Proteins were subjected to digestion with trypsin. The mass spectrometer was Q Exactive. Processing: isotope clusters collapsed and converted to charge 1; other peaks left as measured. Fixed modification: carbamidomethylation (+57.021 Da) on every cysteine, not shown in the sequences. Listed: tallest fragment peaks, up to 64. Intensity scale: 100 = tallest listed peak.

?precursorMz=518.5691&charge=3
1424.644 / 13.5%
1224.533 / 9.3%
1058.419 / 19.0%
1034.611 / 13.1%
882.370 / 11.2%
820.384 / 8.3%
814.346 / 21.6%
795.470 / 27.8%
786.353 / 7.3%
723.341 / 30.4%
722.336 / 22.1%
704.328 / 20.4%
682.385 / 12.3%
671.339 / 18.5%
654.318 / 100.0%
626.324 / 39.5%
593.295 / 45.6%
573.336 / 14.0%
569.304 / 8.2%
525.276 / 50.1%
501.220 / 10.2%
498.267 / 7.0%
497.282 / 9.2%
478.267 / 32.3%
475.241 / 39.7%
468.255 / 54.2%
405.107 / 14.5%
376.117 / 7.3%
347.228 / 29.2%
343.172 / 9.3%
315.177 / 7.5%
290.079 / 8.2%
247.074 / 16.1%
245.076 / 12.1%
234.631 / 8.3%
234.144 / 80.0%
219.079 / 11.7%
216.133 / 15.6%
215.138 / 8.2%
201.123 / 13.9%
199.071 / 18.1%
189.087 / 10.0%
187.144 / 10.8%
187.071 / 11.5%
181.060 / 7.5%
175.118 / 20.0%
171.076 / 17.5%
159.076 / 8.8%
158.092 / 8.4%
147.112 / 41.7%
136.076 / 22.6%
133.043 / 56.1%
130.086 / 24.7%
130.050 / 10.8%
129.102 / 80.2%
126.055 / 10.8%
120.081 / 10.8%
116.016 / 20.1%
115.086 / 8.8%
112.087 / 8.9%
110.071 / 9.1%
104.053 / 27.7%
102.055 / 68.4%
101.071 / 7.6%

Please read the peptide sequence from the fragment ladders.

In neutral form, the 3+ precursor at m/z 518.5691 has a mass of 1552.685 Da.

Reading from the C-terminal end, the y series starts at water plus a proton (19.018):
y1 147.112: +128.094 = K
y2 234.144: +87.032 = S
y3 347.228: +113.084 = L/I
y4 478.267: +131.039 = M
y5 593.295: +115.028 = D
y6 722.336: +129.041 = E
y7 882.370: +160.034 = C(+57.02)
y? 1224.533: +342.163 = a gap that fits R + W (order open)
y? 1424.644: +200.111 = a gap that fits L/I + S, or T + V (order open)
The last y ion falls 129.05 short of MH+, which corresponds to E

These singly charged ions give only part of the sequence: E[gap 200.111][gap 342.163]CEDMLSK. I and L are not distinguished.

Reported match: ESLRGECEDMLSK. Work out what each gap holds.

SL accounts for the 200.111 gap (calc. 200.116).
RGE accounts for the 342.163 gap (calc. 342.165).
The peptide's calculated mass is 1552.686 Da.

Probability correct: 99%
Labelled peaks: b6-H2O at 654.32 | y1-H2O at 129.10 | y2 at 234.14 | a1 at 102.06 | imm(C(cam)) at 133.04 | b4-H2O at 468.26 | b5-H2O at 525.28 | y5 at 593.30 | y1 at 147.11 | y4 at 478.27 | y3 at 347.23 | imm(M) at 104.05 | y1-NH3 at 130.09 | y6 at 722.34 | b7-H2O at 814.35 | y6-H2O at 704.33 | b9-H2O at 1058.42 | b2-H2O at 199.07 | internal-DM at 247.07 | y2-H2O at 216.13 | internal-CED at 405.11 | internal-SL at 201.12 | y12 at 1424.64 | internal-ED at 245.08 | internal-DM-CO at 219.08 | internal-GE at 187.07 | y7 at 882.37 | a2 at 189.09 | internal-RGE at 343.17 | y10 at 1224.53 | imm(R-NH3) at 112.09 | internal-GE-CO at 159.08 | b4-H2O++ at 234.63 | internal-EC at 290.08 | internal-EDM at 376.12